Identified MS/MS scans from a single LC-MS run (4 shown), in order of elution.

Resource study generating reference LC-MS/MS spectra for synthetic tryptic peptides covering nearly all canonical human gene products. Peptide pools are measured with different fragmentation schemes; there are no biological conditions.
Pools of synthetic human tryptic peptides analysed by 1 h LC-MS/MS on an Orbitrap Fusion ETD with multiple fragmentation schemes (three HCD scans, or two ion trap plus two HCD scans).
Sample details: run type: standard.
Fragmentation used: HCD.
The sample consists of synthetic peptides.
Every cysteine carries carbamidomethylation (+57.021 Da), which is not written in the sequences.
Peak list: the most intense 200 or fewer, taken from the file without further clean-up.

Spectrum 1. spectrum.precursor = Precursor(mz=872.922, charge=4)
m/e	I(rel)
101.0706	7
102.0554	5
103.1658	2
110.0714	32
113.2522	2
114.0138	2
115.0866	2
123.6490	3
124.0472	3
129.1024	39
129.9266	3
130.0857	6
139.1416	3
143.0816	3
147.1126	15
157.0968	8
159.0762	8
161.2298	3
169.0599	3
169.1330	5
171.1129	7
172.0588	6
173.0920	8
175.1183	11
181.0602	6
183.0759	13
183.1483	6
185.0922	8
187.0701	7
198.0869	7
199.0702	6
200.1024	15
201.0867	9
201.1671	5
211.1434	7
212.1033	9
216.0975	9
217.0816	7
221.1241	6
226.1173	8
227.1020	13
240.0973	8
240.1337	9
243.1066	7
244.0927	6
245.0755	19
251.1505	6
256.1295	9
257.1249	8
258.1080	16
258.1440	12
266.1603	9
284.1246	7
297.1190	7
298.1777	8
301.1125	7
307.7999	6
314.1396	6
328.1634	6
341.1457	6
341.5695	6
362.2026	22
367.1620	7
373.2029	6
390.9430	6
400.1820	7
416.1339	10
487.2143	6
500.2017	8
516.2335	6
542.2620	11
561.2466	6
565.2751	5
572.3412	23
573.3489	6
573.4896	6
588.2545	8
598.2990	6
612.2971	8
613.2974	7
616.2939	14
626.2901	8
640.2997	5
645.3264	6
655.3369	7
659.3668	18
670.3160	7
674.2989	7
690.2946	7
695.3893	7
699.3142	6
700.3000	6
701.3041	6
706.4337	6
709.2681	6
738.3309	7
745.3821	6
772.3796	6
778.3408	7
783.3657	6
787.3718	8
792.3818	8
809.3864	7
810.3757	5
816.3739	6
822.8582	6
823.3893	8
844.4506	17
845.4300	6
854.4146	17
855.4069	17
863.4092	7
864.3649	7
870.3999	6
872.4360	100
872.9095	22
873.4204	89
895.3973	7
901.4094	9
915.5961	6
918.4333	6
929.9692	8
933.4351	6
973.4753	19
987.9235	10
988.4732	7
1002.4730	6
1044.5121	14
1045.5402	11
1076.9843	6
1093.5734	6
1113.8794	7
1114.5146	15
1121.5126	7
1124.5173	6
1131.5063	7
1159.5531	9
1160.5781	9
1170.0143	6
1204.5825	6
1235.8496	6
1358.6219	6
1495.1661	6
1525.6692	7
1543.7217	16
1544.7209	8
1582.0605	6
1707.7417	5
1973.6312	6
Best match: AQQNTDKDAAAHLQTSHKPSAEDAEGQSPLSQK
Confidence in the match: very likely
Other possibilities: n/a
Molecular formula: C143H230N46O56
Backbone bonds with an ion: 13 of 32
Explained peaks:
101.0706 → imm Q
102.0554 → imm E
110.0714 → imm H
129.1024 → y1-H2O
130.0857 → y1-NH3
147.1126 → y1
173.0920 → y3-NH3++
183.0759 → b2-NH3
200.1024 → b2
256.1295 → int PSA
258.1080 → int DAA
258.1440 → y2-NH3
298.1777 → int SPL
328.1634 → b3
362.2026 → y3
500.2017 → int PSAED
572.3412 → y5
573.3489 → y5 isotope
626.2901 → b12++
659.3668 → y6
772.3796 → y15++
792.3818 → y22+++
844.4506 → y8
901.4094 → b8
973.4753 → b18++
1044.5121 → y10
1114.5146 → b11
1159.5531 → y11
1543.7217 → y15
1544.7209 → y15 isotope

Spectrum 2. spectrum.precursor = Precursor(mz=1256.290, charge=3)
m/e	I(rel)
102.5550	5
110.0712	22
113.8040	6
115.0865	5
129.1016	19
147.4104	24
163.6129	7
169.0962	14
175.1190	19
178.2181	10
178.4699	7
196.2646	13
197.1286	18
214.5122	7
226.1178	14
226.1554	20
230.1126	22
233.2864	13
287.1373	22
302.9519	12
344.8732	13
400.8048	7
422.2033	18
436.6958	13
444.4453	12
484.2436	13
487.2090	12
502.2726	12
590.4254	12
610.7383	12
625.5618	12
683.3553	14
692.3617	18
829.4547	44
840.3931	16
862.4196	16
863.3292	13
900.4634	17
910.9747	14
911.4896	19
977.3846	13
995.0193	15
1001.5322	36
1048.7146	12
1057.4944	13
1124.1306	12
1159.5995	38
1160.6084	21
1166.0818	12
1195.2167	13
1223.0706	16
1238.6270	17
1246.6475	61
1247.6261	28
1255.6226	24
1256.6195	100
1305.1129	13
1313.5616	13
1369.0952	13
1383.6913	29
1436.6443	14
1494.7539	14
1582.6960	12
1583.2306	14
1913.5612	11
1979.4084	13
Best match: TQGYLESPKESSEPTGSPAPVIQHSSATAPSNGLSVR
Confidence in the match: very likely
Other possibilities: n/a
Molecular formula: C160H256N46O59
Backbone bonds with an ion: 12 of 36
Explained peaks:
110.0712 → imm H
175.1190 → y1
230.1126 → b2
287.1373 → b3
683.3553 → y14-H2O++
692.3617 → y14++
829.4547 → y8
910.9747 → y18++
995.0193 → y20++
1001.5322 → y10
1159.5995 → y12
1160.6084 → y12 isotope
1166.0818 → y24++
1246.6475 → y13
1383.6913 → y14
1436.6443 → b13
1494.7539 → y30++

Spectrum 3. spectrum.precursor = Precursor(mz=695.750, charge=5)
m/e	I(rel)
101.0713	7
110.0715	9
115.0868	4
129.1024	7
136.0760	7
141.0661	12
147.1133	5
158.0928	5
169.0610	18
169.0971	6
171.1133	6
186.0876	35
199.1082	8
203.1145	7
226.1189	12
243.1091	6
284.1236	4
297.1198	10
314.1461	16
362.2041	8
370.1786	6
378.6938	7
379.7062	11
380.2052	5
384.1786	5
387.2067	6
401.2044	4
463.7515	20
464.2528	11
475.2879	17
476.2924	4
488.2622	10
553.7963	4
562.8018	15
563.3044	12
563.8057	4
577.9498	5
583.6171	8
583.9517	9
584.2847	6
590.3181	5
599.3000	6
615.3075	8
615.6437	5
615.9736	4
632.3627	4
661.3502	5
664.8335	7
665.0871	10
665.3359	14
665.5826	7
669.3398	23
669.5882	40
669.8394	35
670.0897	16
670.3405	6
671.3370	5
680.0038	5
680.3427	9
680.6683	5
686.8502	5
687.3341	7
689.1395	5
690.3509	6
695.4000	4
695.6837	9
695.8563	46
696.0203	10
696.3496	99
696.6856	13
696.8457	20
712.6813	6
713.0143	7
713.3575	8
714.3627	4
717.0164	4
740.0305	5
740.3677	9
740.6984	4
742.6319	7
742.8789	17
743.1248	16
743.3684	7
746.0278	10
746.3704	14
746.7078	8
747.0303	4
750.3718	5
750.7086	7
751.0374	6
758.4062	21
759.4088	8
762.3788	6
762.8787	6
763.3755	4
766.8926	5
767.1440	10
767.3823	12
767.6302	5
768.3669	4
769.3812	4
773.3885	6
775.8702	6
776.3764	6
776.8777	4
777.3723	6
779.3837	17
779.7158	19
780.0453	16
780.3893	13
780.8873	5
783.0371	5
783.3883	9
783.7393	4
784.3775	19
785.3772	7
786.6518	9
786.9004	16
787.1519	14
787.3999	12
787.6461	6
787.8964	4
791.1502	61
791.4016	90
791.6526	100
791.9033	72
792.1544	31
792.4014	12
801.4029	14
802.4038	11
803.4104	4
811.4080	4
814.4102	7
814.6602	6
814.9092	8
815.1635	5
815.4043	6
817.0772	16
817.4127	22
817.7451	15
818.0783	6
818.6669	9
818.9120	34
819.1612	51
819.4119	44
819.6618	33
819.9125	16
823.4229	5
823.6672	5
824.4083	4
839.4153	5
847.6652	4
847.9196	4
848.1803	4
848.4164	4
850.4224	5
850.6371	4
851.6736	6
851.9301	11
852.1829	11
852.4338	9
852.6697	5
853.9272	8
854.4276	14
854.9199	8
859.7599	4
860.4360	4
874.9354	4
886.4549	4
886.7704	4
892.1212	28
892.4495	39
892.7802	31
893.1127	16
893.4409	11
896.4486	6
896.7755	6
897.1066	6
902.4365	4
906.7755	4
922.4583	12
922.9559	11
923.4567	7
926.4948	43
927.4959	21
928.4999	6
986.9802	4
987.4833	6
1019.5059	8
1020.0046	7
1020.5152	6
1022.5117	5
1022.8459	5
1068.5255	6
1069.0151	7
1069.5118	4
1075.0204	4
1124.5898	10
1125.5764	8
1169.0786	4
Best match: ANQPPHGVPQLSLYEHFNSPHPTPAPADISQK
Confidence in the match: near certain
Other possibilities: n/a
Molecular formula: C156H232N44O47
Backbone bonds with an ion: 19 of 31
Explained peaks:
101.0713 → imm Q
110.0715 → imm H
129.1024 → y1-H2O
136.0760 → imm Y
147.1133 → y1
158.0928 → a2
169.0610 → b2-NH3
186.0876 → b2
284.1236 → int PAD
297.1198 → b3-NH3
314.1461 → b3
362.2041 → y3
379.7062 → y7++
380.2052 → y7++ isotope
401.2044 → b8++
463.7515 → y9++
464.2528 → int PTPAP
475.2879 → y4
476.2924 → y4 isotope
488.2622 → int PPHGV
553.7963 → y11-H2O++
562.8018 → y11++
563.3044 → y11++ isotope
563.8057 → y11++ 2nd isotope
590.3181 → y5
615.3075 → y17+++
615.6437 → y17+++ isotope
615.9736 → y17+++ 2nd isotope
661.3502 → y6
712.6813 → y19+++
713.0143 → y19+++ isotope
750.3718 → y20+++
750.7086 → y20+++ isotope
751.0374 → y20+++ 2nd isotope
758.4062 → y7
759.4088 → y7 isotope
779.3837 → y21+++
779.7158 → y21+++ isotope
780.0453 → y21+++ 2nd isotope
783.3883 → b8-H2O
784.3775 → b21+++
801.4029 → b8
802.4038 → b8 isotope
803.4104 → b8 2nd isotope
817.0772 → y22+++
817.4127 → y22+++ isotope
817.7451 → y22+++ 2nd isotope
818.0783 → y22+++ 3rd isotope
850.4224 → b23+++
853.9272 → y16++
854.4276 → y16++ isotope
859.7599 → y23+++
892.1212 → y24+++
892.4495 → y24+++ isotope
892.7802 → y24+++ 2nd isotope
893.1127 → y24+++ 3rd isotope
922.4583 → y17++
922.9559 → y17++ isotope
923.4567 → y17++ 2nd isotope
926.4948 → y9
927.4959 → y9 isotope
928.4999 → y9 2nd isotope
986.9802 → y18++
987.4833 → y18++ isotope
1124.5898 → y11

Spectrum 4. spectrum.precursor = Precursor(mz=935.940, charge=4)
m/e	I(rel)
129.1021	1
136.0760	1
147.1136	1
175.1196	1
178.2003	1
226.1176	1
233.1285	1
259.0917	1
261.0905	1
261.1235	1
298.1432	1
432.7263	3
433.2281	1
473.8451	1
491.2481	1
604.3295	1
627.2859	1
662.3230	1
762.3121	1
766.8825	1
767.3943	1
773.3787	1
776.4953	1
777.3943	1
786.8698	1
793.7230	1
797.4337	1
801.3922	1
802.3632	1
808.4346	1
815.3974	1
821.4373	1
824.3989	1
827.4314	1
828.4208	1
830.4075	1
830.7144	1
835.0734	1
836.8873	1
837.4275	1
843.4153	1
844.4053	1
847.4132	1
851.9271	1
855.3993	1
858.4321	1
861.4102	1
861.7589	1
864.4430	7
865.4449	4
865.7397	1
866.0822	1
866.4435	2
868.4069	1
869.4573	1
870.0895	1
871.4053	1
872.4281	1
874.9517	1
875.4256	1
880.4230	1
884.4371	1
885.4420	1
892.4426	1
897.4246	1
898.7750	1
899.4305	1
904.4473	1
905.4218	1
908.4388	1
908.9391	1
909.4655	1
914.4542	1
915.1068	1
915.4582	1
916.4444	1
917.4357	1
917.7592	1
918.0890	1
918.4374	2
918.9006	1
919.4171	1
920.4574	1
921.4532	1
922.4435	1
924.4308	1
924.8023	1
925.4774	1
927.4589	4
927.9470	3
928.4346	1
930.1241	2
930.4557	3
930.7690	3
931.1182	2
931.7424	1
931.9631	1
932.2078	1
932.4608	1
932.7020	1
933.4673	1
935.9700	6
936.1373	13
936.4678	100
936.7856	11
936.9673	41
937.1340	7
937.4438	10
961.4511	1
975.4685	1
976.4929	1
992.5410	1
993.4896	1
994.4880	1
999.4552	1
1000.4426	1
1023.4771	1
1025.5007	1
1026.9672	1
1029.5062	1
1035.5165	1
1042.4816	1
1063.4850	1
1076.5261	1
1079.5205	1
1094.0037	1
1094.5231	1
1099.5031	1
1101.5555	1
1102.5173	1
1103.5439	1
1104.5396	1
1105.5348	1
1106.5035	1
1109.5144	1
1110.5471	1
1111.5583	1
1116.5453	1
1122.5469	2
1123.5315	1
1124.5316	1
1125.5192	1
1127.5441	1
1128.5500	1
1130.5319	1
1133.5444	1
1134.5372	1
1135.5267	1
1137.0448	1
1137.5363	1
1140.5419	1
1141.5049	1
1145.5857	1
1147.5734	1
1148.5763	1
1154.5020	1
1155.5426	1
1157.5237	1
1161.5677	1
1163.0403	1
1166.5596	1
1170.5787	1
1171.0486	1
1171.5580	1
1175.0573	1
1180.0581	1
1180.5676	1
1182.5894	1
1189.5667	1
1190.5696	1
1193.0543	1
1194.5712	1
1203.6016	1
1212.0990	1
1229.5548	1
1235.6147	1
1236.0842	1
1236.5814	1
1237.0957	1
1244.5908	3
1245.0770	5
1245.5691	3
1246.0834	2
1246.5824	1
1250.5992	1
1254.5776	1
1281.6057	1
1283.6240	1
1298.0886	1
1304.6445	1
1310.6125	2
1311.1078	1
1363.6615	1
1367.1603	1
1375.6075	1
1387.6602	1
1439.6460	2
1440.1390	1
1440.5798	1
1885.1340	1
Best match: YAQGFLPEKLPQQDHTTTTDSEMEEPYLQESK
Confidence in the match: very likely
Other possibilities: n/a
Molecular formula: C163H246N40O59S
Backbone bonds with an ion: 12 of 31
Explained peaks:
129.1021 → y1-H2O
136.0760 → imm Y
147.1136 → y1
432.7263 → y7++
433.2281 → y7++ isotope
491.2481 → y4
604.3295 → y5
627.2859 → y10++
662.3230 → b6-H2O
767.3943 → y6
777.3943 → b7
847.4132 → y7-NH3
864.4430 → y7
865.4449 → y7 isotope
866.4435 → y7 2nd isotope
927.4589 → b16++
975.4685 → y8-H2O
993.4896 → y8
994.4880 → y8 isotope
1063.4850 → y18++
1122.5469 → y9
1127.5441 → b20-H2O++
1171.0486 → b21-H2O++
1171.5580 → b21-H2O++ isotope
1180.0581 → b21++
1180.5676 → b21++ isotope
1236.0842 → b22-NH3++
1236.5814 → b22-NH3++ isotope
1244.5908 → b22++